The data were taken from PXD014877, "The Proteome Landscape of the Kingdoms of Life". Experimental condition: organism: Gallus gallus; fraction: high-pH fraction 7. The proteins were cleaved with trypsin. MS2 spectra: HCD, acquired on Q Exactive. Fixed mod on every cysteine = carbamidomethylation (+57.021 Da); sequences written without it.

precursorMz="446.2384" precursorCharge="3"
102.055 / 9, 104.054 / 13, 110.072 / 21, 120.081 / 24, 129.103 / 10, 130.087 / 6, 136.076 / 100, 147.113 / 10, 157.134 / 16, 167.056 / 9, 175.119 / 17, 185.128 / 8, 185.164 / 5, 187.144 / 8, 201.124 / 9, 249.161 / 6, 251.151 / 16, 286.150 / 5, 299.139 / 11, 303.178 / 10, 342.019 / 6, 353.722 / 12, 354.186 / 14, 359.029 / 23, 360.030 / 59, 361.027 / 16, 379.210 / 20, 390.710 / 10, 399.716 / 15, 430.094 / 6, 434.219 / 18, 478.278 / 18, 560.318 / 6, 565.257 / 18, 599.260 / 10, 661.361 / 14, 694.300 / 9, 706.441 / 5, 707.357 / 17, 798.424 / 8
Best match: YYLVHTVQTGR
Est. probability: 90%
Modified residues: none
Formula: C61H93N17O17
Theoretical neutral mass: 1335.6935 Da
Error: -0.1 ppm
Bonds covered: 4 of 10
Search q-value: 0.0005
From protein: WD repeat-containing protein 91 (WDR91, Q5ZLL7)
Order taken from the database: Y1-V4, V7-G10
Fragment annotation:
* 110.07 = immonium H
* 136.08 = immonium Y
* 175.12 = y1
* 299.14 = a2
* 390.71 = y7-18(2+)
* 399.72 = y7(2+)
* 560.32 = y5
* 661.36 = y6
* 798.42 = y7
Apparently also in the isolation window: IHQVYEMMQR (3+), giving b2 251.15, y2 303.18, b3 379.21, y3 434.22, b4 478.28, y4 565.26, y5 694.30